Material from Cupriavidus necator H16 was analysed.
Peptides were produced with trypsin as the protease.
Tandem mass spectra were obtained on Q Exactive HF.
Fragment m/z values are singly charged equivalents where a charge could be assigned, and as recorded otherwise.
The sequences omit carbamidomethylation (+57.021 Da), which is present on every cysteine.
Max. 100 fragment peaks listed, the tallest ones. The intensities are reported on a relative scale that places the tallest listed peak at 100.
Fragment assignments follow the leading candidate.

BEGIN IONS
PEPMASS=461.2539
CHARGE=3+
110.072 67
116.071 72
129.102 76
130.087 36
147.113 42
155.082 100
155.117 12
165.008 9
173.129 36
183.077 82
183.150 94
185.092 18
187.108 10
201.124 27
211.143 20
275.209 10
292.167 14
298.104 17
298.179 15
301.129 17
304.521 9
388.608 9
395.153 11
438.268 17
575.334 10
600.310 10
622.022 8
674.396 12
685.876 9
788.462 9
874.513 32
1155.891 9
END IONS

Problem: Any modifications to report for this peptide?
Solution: Yes, the peptide has cyclisation to pyroglutamate on the N-terminus.

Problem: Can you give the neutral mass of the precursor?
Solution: The expression (m/z − 1.00728) × 3 evaluates to 1380.740 Da.

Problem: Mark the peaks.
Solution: 155.082 (a2), 183.150 (PL-28 internal), 183.077 (b2), 129.102 (y1-18), 110.072 (immonium H), 147.113 (y1), 130.087 (y1-17), 173.129 (LS-28 internal), 874.513 (y7), 201.124 (LS internal), 211.143 (PL internal), 298.104 (b3), 438.268 (y3), 301.129 (HY internal), 298.179 (PLS internal), 292.167 (YK internal), 674.396 (y5), 395.153 (b4), 275.209 (y2), 575.334 (y4)

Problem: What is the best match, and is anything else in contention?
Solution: {"[-17.0265]-QADPLSLVHYKK": "high, 99%"}

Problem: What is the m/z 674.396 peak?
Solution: Peak at m/z 674.396, assigned y5: the last 5 residues (VHYKK), charge 1+.

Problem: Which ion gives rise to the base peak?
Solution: The signal at m/z 155.082 corresponds to a2, namely the first 2 residues (QA), charge 1+, minus CO.

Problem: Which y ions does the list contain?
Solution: y1, y2, y3, y4, y5 and y7.